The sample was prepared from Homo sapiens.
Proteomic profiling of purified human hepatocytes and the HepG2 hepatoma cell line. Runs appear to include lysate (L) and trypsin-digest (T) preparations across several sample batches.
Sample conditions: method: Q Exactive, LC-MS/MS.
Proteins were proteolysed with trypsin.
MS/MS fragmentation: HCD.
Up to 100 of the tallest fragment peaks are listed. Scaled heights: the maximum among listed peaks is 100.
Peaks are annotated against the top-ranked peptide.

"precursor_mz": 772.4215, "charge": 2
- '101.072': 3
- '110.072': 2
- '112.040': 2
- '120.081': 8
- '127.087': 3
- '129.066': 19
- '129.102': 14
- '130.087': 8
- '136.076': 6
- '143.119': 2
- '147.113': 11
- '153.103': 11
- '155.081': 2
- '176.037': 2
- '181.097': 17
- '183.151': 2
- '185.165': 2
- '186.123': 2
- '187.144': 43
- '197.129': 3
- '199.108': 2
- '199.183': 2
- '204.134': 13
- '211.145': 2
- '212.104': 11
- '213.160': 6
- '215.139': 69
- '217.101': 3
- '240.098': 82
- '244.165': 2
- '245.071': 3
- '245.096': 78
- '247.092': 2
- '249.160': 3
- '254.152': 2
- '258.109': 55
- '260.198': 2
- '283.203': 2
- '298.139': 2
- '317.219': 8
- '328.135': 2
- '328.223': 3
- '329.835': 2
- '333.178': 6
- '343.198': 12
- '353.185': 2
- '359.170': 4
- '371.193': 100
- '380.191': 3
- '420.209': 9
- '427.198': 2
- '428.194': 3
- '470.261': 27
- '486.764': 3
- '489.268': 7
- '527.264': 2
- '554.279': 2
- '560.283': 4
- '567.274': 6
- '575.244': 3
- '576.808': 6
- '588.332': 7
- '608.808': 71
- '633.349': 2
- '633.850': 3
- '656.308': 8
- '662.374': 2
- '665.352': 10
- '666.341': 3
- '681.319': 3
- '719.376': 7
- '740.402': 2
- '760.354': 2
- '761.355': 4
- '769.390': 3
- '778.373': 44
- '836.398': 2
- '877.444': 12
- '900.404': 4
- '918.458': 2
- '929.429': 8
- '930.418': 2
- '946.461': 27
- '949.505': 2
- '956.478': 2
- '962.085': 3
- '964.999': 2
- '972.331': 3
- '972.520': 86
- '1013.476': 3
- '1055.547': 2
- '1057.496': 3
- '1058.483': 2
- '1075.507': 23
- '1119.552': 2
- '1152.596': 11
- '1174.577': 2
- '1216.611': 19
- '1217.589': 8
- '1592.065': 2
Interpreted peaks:
* 147.113 = y1
* 204.134 = y2
* 317.219 = y3
* 489.268 = y5
* 588.332 = y6
* 719.376 = y7
* 972.520 = y10
* 486.764 = y10²⁺
* 1119.552 = y11
* 560.283 = y11²⁺
* 1216.611 = y12
* 608.808 = y12²⁺
* 665.352 = y13²⁺
* 215.139 = b2
* 328.223 = b3
* 129.102 = y1-H2O
* 130.087 = y1-NH3
* 186.123 = y2-H2O
* 576.808 = y12-CH4SO²⁺
* 633.349 = y13-CH4SO²⁺
* 197.129 = b2-H2O
* 187.144 = a2
* 254.152 = PGV internal
Likeliest peptide: TLLPM[Oxidation]PGVMVGDIGK
Probability correct: 99%
Next best: none close
Elemental formula: C68H118N16O20S2 | Theoretical neutral mass: 1542.8150 Da | Matched intensity: 36% | Cleavages seen: 10 of 14 | Precursor neutral mass: 1542.828 Da | Order taken from the database: T1-L2, P6-V8, G11-D12